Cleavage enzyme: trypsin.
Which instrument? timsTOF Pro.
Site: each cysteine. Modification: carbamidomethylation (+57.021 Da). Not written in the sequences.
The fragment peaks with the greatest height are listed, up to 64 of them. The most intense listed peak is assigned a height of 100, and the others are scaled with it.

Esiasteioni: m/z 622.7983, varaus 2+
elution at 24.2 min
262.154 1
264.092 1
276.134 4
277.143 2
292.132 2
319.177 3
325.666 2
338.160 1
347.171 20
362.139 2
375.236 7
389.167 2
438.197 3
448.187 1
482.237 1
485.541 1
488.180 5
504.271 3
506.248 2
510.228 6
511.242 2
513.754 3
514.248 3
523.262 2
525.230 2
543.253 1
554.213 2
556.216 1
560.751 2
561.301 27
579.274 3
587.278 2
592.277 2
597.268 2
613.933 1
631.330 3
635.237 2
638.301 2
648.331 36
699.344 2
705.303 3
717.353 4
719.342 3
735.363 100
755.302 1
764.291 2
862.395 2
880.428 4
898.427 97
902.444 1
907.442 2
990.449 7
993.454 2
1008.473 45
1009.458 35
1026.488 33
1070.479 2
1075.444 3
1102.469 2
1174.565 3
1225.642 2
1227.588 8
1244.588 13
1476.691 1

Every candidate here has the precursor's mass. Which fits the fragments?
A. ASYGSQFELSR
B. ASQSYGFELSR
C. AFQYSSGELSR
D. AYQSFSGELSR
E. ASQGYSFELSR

C
The number of matched b and y ions is 5 for A, 5 for B, 14 for C, 8 for D and 5 for E.

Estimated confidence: 0.99
Peaks accounted for: [(262.154, "y2"), (276.134, "internal-FQ"), (292.132, "internal-QY"), (319.177, "a3"), (347.171, "b3"), (375.236, "y3"), (482.237, "a4"), (504.271, "y4"), (510.228, "b4"), (513.754, "y9(2+)"), (561.301, "y5"), (587.278, "y10(2+)"), (597.268, "b5"), (648.331, "y6"), (717.353, "y7-H2O"), (735.363, "y7"), (880.428, "y8-H2O"), (898.427, "y8"), (1008.473, "y9-H2O"), (1009.458, "y9-NH3"), (1026.488, "y9"), (1070.479, "b10"), (1244.588, "parent")]